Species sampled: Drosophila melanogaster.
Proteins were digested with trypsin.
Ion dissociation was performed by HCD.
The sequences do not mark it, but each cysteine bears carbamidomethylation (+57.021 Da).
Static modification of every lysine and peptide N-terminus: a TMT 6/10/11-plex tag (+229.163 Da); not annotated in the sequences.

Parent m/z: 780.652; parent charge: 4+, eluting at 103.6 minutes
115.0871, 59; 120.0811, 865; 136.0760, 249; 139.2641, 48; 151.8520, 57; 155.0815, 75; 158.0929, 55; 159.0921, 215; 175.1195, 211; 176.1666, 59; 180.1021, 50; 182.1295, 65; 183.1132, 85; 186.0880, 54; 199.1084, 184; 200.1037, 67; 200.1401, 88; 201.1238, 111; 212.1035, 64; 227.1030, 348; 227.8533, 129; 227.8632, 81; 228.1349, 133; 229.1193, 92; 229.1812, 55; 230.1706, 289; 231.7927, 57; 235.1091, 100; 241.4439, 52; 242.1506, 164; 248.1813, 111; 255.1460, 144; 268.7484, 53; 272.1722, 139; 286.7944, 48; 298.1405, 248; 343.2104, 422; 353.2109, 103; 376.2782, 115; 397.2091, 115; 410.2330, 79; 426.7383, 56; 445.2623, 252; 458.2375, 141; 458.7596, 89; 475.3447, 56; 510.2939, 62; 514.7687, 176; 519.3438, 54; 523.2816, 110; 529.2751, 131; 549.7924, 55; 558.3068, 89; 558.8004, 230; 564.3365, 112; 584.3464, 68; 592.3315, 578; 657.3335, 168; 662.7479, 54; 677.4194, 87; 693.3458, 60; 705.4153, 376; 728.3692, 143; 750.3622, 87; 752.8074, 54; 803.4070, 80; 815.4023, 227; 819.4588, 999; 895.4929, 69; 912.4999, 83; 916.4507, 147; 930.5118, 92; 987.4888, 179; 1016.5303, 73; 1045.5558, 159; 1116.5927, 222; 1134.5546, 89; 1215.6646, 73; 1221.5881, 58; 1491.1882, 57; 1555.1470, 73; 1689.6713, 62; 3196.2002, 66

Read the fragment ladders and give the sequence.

Precursor m/z = 780.652, charge = 4+, neutral mass = 3118.579 Da.

y series, read from the C-terminus, beginning at water plus a proton (19.018):
y1 175.1195: +156.1017 = R
y2 272.1722: +97.0527 = P
y3 343.2104: +71.0382 = A
y4 458.2375: +115.0271 = D
y5 529.2751: +71.0376 = A
y6 657.3335: +128.0584 = Q
y7 728.3692: +71.0357 = A
y8 815.4023: +87.0331 = S
y9 916.4507: +101.0484 = T
y10 987.4888: +71.0381 = A
y11 1134.5546: +147.0658 = F
y12 1221.5881: +87.0335 = S
Remainder from the last y ion to MH+: 1898.00 = an unassigned stretch

For the b series, read from the N-terminus and start from a proton (1.007):
b2 445.2623: +444.2550 = a gap, perhaps N + T, or Q + S, after taking off the terminal +229.16
b3 592.3315: +147.0692 = F
b4 705.4153: +113.0838 = L/I
b5 819.4588: +114.0435 = N
b7 1045.5558: +226.0970 = a gap, perhaps E + P
b8 1116.5927: +71.0369 = A
b9 1215.6646: +99.0719 = V

Joining the ladders at b 1215.6646 and y 1221.5881: 683.34 = an unassigned stretch

What the steps support is [444.2550]FLN[226.0970]AV[683.34]SFATSAQADAPR; they leave the rest open. Leu and Ile weigh the same, so both are written L.

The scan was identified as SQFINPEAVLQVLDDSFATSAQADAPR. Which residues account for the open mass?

The gap of 444.2550 is [TMT6plex]-SQ, calculated 444.254.
The gap of 226.0970 is PE, calculated 226.095.
The gap of 683.34 is LQVLDD, calculated 683.349.
Whole peptide: calculated 3118.577 Da, measured 3118.579.

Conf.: 99%
Peak labels:
  120.08 imm. F
  158.09 y1-NH3
  175.12 y1
  199.11 internal PE-CO
  200.10 internal AQ
  200.14 internal IN-CO
  201.12 internal LD-CO
  212.10 internal NP
  227.10 internal PE
  228.13 internal IN
  229.12 internal LD
  230.17 cleaved tag
  235.11 internal SF
  242.15 internal LQ
  255.15 y2-NH3
  272.17 y2
  298.14 internal PEA
  343.21 y3
  397.21 internal PEAV
  445.26 b2
  458.24 y4
  510.29 internal PEAVL
  529.28 y5
  564.34 a3
  592.33 b3
  657.33 y6
  677.42 a4
  705.42 b4
  728.37 y7
  815.40 y8
  819.46 b5
  916.45 y9
  987.49 y10
  1045.56 b7
  1116.59 b8
  1134.55 y11
  1215.66 b9
  1221.59 y12